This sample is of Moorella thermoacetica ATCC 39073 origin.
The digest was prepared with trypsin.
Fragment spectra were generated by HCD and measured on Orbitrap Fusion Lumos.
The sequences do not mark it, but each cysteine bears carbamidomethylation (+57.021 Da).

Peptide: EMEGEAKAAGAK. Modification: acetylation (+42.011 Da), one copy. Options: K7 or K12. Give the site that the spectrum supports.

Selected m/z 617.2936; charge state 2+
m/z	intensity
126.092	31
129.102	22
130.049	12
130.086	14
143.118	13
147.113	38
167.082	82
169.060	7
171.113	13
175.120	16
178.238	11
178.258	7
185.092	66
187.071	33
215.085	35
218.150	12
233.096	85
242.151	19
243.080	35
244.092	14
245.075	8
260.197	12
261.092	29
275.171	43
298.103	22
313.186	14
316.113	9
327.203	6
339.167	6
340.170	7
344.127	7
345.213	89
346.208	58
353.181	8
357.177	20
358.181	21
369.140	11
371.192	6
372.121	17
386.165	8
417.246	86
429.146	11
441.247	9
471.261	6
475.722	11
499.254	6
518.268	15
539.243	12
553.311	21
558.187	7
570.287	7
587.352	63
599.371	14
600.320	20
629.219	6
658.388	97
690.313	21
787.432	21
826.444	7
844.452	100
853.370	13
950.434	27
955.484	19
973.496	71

site: K7 | peptide: EMEGEAK[Acetyl]AAGAK. K7 fits y3+ at 275.171, y4+ at 346.208 and y5+ at 417.246; the alternative, K12, fails to.

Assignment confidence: very likely
Peaks accounted for:
126.092 K(ac)-NH3 immonium
129.102 y1-H2O+
130.086 y1-NH3+
143.118 K(ac) immonium
147.113 y1+
169.060 int EG-H2O
187.071 int EG
218.150 y2+
233.096 a2+
242.151 int AK[Acetyl]
243.080 b2-H2O+
261.092 b2+
275.171 y3+
298.103 int EGE-H2O
313.186 int AK[Acetyl]A
316.113 int EGE
346.208 y4+
353.181 int EAK[Acetyl]-H2O
371.192 int EAK[Acetyl]
372.121 b3-H2O+
417.246 y5+
429.146 b4-H2O+
558.187 b5-H2O+
587.352 y6+
629.219 b6-H2O+
658.388 y7+
787.432 y8+
826.444 y9-H2O+
844.452 y9+
955.484 y10-H2O+
973.496 y10+